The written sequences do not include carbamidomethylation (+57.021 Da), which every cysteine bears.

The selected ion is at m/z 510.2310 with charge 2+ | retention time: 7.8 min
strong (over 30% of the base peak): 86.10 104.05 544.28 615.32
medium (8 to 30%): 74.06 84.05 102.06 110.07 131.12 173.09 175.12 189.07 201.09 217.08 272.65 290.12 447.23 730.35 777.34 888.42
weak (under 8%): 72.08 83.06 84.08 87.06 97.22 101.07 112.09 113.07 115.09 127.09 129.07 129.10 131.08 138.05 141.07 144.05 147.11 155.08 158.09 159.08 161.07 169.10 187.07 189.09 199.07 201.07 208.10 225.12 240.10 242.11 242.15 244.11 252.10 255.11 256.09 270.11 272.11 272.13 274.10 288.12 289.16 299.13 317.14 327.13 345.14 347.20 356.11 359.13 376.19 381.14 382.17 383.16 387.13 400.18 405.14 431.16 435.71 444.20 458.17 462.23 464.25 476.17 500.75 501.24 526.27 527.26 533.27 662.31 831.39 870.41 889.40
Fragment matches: [(175.12, "y1 +R"), (289.16, "y2 +N"), (376.19, "y3 +S"), (447.23, "y4 +A"), (544.28, "y5 +P"), (272.65, "y5^2+"), (615.32, "y6 +A"), (730.35, "y7 +D"), (831.39, "y8 +T"), (888.42, "y9 +G"), (189.07, "b2 +MG"), (290.12, "b3 +T"), (405.14, "b4 +D"), (158.09, "y1-NH3"), (272.13, "y2-NH3"), (526.27, "y5-H2O"), (527.26, "y5-NH3"), (870.41, "y9-H2O"), (435.71, "y9-H2O^2+"), (272.11, "b3-H2O"), (387.13, "b4-H2O"), (458.17, "b5-H2O"), (161.07, "a2"), (131.08, "int. GT-CO"), (141.07, "int. GT-H2O"), (159.08, "int. GT"), (169.10, "int. AP"), (187.07, "int. DA"), (189.09, "int. TD-CO"), (199.07, "int. TD-H2O"), (217.08, "int. TD"), (256.09, "int. GTD-H2O"), (270.11, "int. TDA-H2O"), (274.10, "int. GTD"), (288.12, "int. TDA"), (345.14, "int. GTDA"), (74.06, "imm T"), (87.06, "imm N"), (104.05, "imm M"), (112.09, "imm R-NH3")]
ID: MGTDAPASNR - near certain
Mods: none | Mass error: -2.7 ppm | Matched intensity: 61% | Taxon: Myxococcus xanthus | Observed mass: 1018.447 Da
Further peaks fit a co-eluting peptide: LQDEADTAR [z=2] - b2 242.15, y3 347.20, y4 462.23, y5 533.27, y6 662.31, y7 777.34

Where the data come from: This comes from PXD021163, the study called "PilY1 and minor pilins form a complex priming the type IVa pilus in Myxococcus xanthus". The biological source of the sample is Myxococcus xanthus DK 1622. Sample details: strain: DK1622 derivative. The proteins were cleaved with trypsin. Source instrument: Q Exactive.